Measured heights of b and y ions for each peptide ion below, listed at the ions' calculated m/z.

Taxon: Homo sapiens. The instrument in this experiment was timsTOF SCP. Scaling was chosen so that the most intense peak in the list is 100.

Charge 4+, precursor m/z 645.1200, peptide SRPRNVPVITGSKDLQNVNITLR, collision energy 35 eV
  249.151/50 b4^2
  288.203/27 y2
  355.706/40 b6^2
  389.251/28 y3
  404.233/24 b7^2
  453.767/64 b8^2
  497.294/48 b4
  502.335/44 y4
  510.309/60 b9^2
  560.833/78 b10^2
  589.344/59 b11^2
  611.337/19 b5
  616.378/100 y5
  632.860/54 b12^2
  696.907/58 b13^2
  710.406/35 b6
  715.446/35 y6
  754.421/58 b14^2
  779.931/6 y14^2
  810.963/46 b15^2
  829.489/26 y7
  957.548/32 y8
  1070.632/16 y9
  1185.659/40 y10

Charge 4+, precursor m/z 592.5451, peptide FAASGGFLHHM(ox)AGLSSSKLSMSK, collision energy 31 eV
  219.113/70 b2
  234.145/61 y2
  283.154/55 y5^2
  290.150/50 b3
  365.185/58 y3
  377.182/55 b4
  434.234/41 y8^2
  452.217/40 y4
  477.750/55 y9^2
  491.225/25 b6
  562.803/55 y11^2
  565.301/100 y5
  598.321/48 y12^2
  622.287/68 b12^2
  650.798/51 b13^2
  693.396/24 y6
  740.368/71 y14^2
  780.428/39 y7
  808.898/39 y15^2
  867.460/25 y8
  954.492/10 y9
  1067.577/21 y10
  1124.598/43 y11

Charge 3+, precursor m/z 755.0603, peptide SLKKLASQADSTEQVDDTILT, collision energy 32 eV
  233.150/80 y2
  457.313/75 b4
  521.798/51 b10^2
  565.314/68 b11^2
  570.397/96 b5
  615.838/56 b12^2
  641.434/71 b6
  677.335/51 y6
  680.359/68 b13^2
  728.466/23 b7
  744.389/91 b14^2
  793.923/83 b15^2
  851.436/43 b16^2
  908.950/60 b17^2
  927.562/43 b9
  959.474/73 b18^2
  1016.016/100 b19^2
  1042.589/24 b10
  1072.558/34 b20^2

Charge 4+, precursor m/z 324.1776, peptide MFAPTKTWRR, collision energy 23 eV
  259.153/100 y3^2
  331.220/84 y2
  373.725/97 y5^2
  424.248/72 y6^2
  472.775/78 y7^2
  508.293/73 y8^2
  517.299/86 y3

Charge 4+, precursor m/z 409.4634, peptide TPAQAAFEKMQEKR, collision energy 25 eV
  303.214/57 y2
  410.229/100 y6^2
  432.257/86 y3
  469.241/49 b5
  474.750/85 y7^2
  560.315/24 y4
  619.322/46 y10^2
  691.356/9 y5
  718.869/74 y12^2
  819.451/17 y6

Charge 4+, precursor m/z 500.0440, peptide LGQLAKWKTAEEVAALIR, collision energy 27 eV
  288.203/65 y2
  401.287/88 y3
  412.255/34 b4
  472.324/26 y4
  483.293/38 b5
  543.361/76 y5
  678.370/55 b12^2
  727.904/100 b13^2
  797.467/56 b7
  942.539/30 y17^2

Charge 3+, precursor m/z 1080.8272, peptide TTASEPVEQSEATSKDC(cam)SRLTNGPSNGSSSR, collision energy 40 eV
  490.214/21 b5
  686.336/100 b7
  790.366/58 y15^2
  815.378/46 b8
  943.437/84 b9
  955.443/61 y18^2

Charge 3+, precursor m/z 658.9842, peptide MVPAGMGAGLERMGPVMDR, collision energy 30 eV
  231.116/62 b2
  328.169/12 b3
  399.206/45 b4
  456.228/51 b5
  545.760/70 y9^2
  617.308/62 y5
  630.813/85 y11^2
  666.332/78 y12^2
  674.329/28 y6
  679.823/24 b14^2
  694.842/93 y13^2
  760.363/63 y14^2
  788.873/59 y15^2
  805.370/26 y7
  824.392/87 y16^2
  872.918/100 y17^2